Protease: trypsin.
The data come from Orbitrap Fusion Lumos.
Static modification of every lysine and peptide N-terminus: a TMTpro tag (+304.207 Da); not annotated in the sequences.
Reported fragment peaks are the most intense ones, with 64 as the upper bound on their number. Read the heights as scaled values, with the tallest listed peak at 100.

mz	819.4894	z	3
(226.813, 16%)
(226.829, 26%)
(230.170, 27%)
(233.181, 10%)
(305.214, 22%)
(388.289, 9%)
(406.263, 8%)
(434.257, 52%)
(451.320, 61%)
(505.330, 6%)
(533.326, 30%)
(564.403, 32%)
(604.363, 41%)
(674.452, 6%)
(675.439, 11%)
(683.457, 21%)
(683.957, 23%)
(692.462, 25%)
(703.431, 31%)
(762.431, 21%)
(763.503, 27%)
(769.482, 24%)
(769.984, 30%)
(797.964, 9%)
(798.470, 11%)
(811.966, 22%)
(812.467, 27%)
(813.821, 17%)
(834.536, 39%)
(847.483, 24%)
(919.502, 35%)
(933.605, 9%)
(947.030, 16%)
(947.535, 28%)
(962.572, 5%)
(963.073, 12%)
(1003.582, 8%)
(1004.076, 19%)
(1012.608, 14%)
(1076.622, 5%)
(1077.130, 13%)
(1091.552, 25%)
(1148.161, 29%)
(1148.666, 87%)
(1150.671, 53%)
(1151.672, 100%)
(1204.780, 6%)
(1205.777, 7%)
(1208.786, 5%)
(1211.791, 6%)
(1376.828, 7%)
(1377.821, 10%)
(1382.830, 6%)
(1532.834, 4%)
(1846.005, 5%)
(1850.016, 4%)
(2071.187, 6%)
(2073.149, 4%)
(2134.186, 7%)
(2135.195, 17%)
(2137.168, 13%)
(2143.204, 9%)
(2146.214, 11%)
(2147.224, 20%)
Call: EVAVTDGDKVAAQIK
Certainty: firm
Competing matches: -
PTMs: only the fixed ones
Mass error: -0.2 ppm
Stretches of unproven order: T5-D6, G7-D8
Matched peaks:
- cleaved tag, 305.214
- a1, 406.263
- b1, 434.257
- y1, 451.320
- a2, 505.330
- b2, 533.326
- y2, 564.403
- b3, 604.363
- y3-H2O, 674.452
- y3-NH3, 675.439
- y7++, 683.457
- y7++ 13C, 683.957
- y3, 692.462
- b4, 703.431
- b9++, 762.431
- y4, 763.503
- y9++, 769.482
- y9++ 13C, 769.984
- b10++, 811.966
- b10++ 13C, 812.467
- parent-NH3+++, 813.821
- y5, 834.536
- b11++, 847.483
- b6, 919.502
- y6, 933.605
- b13++, 947.030
- b13++ 13C, 947.535
- y13++, 962.572
- b14++, 1003.582
- b14++ 13C, 1004.076
- b8, 1091.552